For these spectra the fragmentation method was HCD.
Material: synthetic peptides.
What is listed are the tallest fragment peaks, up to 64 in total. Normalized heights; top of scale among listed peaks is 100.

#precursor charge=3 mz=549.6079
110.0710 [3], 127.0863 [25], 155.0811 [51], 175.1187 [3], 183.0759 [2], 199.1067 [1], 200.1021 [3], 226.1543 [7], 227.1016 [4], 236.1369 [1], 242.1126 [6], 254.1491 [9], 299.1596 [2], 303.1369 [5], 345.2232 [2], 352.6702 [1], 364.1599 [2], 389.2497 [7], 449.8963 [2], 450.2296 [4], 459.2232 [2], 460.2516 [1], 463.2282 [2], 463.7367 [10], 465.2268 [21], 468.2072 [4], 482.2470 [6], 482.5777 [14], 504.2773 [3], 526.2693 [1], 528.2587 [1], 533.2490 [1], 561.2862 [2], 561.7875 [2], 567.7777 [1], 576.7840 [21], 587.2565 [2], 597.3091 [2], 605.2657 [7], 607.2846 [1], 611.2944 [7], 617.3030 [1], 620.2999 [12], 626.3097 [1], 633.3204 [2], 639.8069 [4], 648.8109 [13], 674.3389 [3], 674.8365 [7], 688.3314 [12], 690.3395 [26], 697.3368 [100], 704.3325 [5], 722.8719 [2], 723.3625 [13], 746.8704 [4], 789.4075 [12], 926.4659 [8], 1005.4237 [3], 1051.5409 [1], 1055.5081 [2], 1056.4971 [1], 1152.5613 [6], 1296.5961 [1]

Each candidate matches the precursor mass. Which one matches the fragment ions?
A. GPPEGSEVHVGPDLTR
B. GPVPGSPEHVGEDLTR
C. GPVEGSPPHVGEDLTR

The answer is B.

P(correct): 99%
Peak assignments:
697.3368  y13++
155.0811  b2
690.3395  y6
127.0863  a2
576.7840  y10++
465.2268  y13+++
648.8109  y12++
789.4075  y7
620.2999  y11++
688.3314  y13-H2O++
463.7367  y8++
254.1491  b3
926.4659  y8
226.1543  a3
611.2944  y11-H2O++
389.2497  y3
605.2657  internal PGSPEH
242.1126  internal PGS
1152.5613  y10
468.2072  internal PGSPE
639.8069  y12-H2O++
746.8704  y14++
227.1016  internal PE
175.1187  y1
504.2773  y4
110.0710  imm. H
1055.5081  y9
364.1599  internal PEH
633.3204  y5
463.2282  internal PEHV
567.7777  y10-H2O++
236.1369  b3-H2O
199.1067  internal PE-CO
528.2587  y9++